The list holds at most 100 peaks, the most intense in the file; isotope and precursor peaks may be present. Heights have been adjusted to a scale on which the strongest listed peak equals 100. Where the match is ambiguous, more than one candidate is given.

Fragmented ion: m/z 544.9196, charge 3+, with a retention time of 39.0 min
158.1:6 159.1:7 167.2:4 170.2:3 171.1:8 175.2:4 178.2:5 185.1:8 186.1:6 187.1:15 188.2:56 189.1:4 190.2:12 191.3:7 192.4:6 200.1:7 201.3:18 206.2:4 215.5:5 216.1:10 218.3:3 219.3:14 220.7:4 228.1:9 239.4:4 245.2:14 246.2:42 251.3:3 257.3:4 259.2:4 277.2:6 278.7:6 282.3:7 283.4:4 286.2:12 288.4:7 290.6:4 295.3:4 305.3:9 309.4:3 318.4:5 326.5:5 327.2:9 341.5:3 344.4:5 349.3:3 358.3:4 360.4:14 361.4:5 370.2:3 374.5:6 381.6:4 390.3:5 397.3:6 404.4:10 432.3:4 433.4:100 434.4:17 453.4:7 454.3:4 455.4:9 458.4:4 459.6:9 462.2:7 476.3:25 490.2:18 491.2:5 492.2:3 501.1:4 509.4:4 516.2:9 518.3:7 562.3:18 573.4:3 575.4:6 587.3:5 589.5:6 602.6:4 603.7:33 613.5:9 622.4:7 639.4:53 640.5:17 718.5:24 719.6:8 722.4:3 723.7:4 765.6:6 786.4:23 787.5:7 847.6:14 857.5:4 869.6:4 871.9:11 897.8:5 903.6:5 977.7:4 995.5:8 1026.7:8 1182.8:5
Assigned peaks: 175.2 -> y1; 246.2 -> y2; 433.4 -> b1; 434.4 -> b1 isotope; 476.3 -> y4; 603.7 -> b3; 639.4 -> y5; 640.5 -> y5 isotope; 718.5 -> b4; 719.6 -> b4 isotope; 786.4 -> y6; 787.5 -> y6 isotope; 847.6 -> b5
Interpretation: (+304.21)-QGLDEM(+15.99)YDDAR (confidence 99%)
PTMs: an iTRAQ 8-plex tag on the N-terminus and oxidation on M6; Chemical formula: C60[13C]7H105N18[15N]O26S; Monoisotopic mass: 1631.7404 Da; Mass error: -2.1 ppm; Intensity explained: 37%; Bonds covered: 8 of 10; Source protein: RUN and FYVE domain containing 2 (Rufy2, A0A0G2K4D6); Residues: 423-433; Precursor neutral mass: 1631.737 Da; Order taken from the database: G2-L3

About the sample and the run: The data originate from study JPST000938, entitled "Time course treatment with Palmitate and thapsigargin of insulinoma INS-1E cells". Source species: Rattus rattus. Conditions of this sample: material: INS-1E insulinoma cells; strain: INS-1E. Enzyme used for proteolysis: trypsin. Precursors were fragmented using CID; instrument: LTQ Orbitrap Velos. The fragment scans are low resolution (about ±0.5 m/z).